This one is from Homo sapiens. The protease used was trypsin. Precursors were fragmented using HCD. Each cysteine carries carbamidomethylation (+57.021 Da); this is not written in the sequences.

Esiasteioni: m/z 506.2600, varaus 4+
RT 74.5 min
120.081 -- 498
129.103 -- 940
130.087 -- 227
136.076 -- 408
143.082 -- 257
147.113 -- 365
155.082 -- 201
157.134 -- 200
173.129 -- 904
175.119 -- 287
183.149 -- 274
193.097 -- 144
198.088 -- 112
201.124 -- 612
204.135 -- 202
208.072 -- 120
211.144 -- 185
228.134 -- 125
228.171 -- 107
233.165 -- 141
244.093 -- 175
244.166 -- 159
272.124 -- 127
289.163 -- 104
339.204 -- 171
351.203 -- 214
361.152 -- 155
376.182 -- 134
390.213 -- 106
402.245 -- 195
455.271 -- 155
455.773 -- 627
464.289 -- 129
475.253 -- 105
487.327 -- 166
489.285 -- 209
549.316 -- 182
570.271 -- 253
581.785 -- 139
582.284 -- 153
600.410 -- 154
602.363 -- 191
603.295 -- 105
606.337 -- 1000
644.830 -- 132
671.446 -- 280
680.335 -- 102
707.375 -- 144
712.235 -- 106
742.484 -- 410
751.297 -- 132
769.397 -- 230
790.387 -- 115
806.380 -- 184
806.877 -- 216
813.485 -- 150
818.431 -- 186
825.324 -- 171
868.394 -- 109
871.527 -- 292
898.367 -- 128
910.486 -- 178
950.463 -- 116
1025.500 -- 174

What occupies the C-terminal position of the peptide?
K (lysine).

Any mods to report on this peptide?
Yes, modified as follows: deamidation on N11.

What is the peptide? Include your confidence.
  SIIPGSAAYHN(+0.98)GHIQVNDK [85%]

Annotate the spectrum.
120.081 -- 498 [unassigned]
129.103 -- 940 [y1-H2O+]
130.087 -- 227 [y1-NH3+]
136.076 -- 408 [imm Y]
143.082 -- 257 [unassigned]
147.113 -- 365 [y1+]
155.082 -- 201 [unassigned]
157.134 -- 200 [unassigned]
173.129 -- 904 [a2+]
175.119 -- 287 [unassigned]
183.149 -- 274 [unassigned]
193.097 -- 144 [unassigned]
198.088 -- 112 [unassigned]
201.124 -- 612 [b2+]
204.135 -- 202 [unassigned]
208.072 -- 120 [unassigned]
211.144 -- 185 [unassigned]
228.134 -- 125 [unassigned]
228.171 -- 107 [unassigned]
233.165 -- 141 [unassigned]
244.093 -- 175 [unassigned]
244.166 -- 159 [unassigned]
272.124 -- 127 [unassigned]
289.163 -- 104 [unassigned]
339.204 -- 171 [unassigned]
351.203 -- 214 [unassigned]
361.152 -- 155 [unassigned]
376.182 -- 134 [y3+]
390.213 -- 106 [unassigned]
402.245 -- 195 [unassigned]
455.271 -- 155 [unassigned]
455.773 -- 627 [unassigned]
464.289 -- 129 [unassigned]
475.253 -- 105 [y4+]
487.327 -- 166 [unassigned]
489.285 -- 209 [unassigned]
549.316 -- 182 [unassigned]
570.271 -- 253 [y16+++]
581.785 -- 139 [y10++]
582.284 -- 153 [y10++ isotope]
600.410 -- 154 [unassigned]
602.363 -- 191 [unassigned]
603.295 -- 105 [unassigned]
606.337 -- 1000 [unassigned]
644.830 -- 132 [unassigned]
671.446 -- 280 [unassigned]
680.335 -- 102 [unassigned]
707.375 -- 144 [unassigned]
712.235 -- 106 [unassigned]
742.484 -- 410 [unassigned]
751.297 -- 132 [unassigned]
769.397 -- 230 [unassigned]
790.387 -- 115 [unassigned]
806.380 -- 184 [y15++]
806.877 -- 216 [y15++ isotope]
813.485 -- 150 [unassigned]
818.431 -- 186 [unassigned]
825.324 -- 171 [unassigned]
868.394 -- 109 [unassigned]
871.527 -- 292 [unassigned]
898.367 -- 128 [unassigned]
910.486 -- 178 [y8+]
950.463 -- 116 [unassigned]
1025.500 -- 174 [y9+]

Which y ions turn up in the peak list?
y1, y3, y4, y8, y9, y10, y15 and y16.

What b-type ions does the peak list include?
b2.

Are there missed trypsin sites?
None.

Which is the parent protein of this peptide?
InaD-like protein (PATJ, Q8NI35), residues 399 to 417.